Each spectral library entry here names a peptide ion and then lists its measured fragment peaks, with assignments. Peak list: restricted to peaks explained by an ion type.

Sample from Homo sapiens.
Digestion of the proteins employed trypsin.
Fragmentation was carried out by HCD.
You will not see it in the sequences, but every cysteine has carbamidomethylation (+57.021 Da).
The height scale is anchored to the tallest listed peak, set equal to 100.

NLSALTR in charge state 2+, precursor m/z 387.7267
"175.12","7" y1
"200.14","56" a2
"211.11","4" b2-NH3
"228.13","11" b2
"259.14","5" y2-NH3
"272.16","1" int. LSA
"276.17","6" y2
"297.16","2" b3-H2O
"372.22","2" y3-NH3
"378.72","1" prec-H2O 2+
"379.22","1" prec-NH3 2+
"460.29","21" y4
"529.31","4" y5-H2O
"530.30","2" y5-NH3
"547.32","100" y5
"660.40","4" y6
Chance of being right: 99%

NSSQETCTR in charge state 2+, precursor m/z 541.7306
"101.07","12" imm Q
"174.09","69" a2
"175.12","16" y1
"184.07","9" b2-H2O
"185.06","9" b2-NH3
"202.08","86" b2
"216.10","13" int. SQ
"271.10","15" b3-H2O
"276.17","15" y2
"388.67","15" y6-H2O 2+
"397.68","7" y6 2+
"399.16","7" b4-H2O
"432.68","8" y7-NH3 2+
"436.20","24" y3
"537.24","69" y4
"648.28","10" y5-H2O
"666.29","92" y5
"776.33","7" y6-H2O
"777.32","19" y6-NH3
"794.34","63" y6
"863.36","7" y7-H2O
"864.34","7" y7-NH3
"881.38","100" y7
"968.40","10" y8
Chance of being right: 99%

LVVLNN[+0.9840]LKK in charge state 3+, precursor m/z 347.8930
"129.10","19" y1-H2O
"130.09","4" y1-NH3
"147.11","6" y1
"171.15","13" int. VV-CO
"185.16","100" a2
"199.14","6" int. VV
"213.16","29" b2
"228.13","2" int. LN
"242.19","5" int. LK
"257.20","3" y2-H2O
"275.21","8" y2
"343.16","4" int. LNN[+0.9840]
"388.29","15" y3
"415.26","4" y7 2+
"442.23","1" int. VLNN[+0.9840]
"471.26","2" int. NN[+0.9840]LK
"503.32","12" y4
"600.34","7" y5-NH3
"617.36","37" y5
"730.44","22" y6
Chance of being right: 98%

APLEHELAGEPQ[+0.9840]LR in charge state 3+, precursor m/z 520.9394
"102.06","38" imm E
"110.07","16" imm H
"141.10","22" a2
"169.10","15" b2
"175.12","24" y1
"187.07","14" int. GE
"257.65","48" y4 2+
"267.11","13" int. EH
"288.20","43" y2
"339.17","12" b6 2+
"395.71","15" b7 2+
"417.25","12" y3
"514.30","100" y4
"606.29","19" int. PLEHE
"643.34","41" y5
"677.33","18" b6
"700.36","55" y6
"771.40","39" y7
"790.41","18" b7
"884.49","15" y8
Chance of being right: 99%

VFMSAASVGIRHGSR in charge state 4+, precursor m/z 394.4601
"120.08","67" imm F
"131.08","8" int. SA-CO
"159.08","9" int. SA
"175.12","20" y1
"191.08","10" int. MS-CO
"219.08","6" int. MS
"219.15","45" a2
"247.14","14" b2
"251.12","16" int. FM-CO
"279.12","5" int. FM
"319.17","7" y3
"363.21","6" y6 2+
"383.21","8" y7-NH3 2+
"391.72","85" y7 2+
"441.26","25" y8 2+
"456.23","17" y4
"484.77","48" y9 2+
"511.29","6" y10-H2O 2+
"520.29","48" y10 2+
"546.81","9" y11-H2O 2+
"555.81","48" y11 2+
"590.32","21" y12-H2O 2+
"595.31","8" y5-NH3
"599.33","100" y12 2+
"664.84","5" y13 2+
"665.35","6" y13 2+ 13C
"765.41","15" y7-NH3
Chance of being right: 99%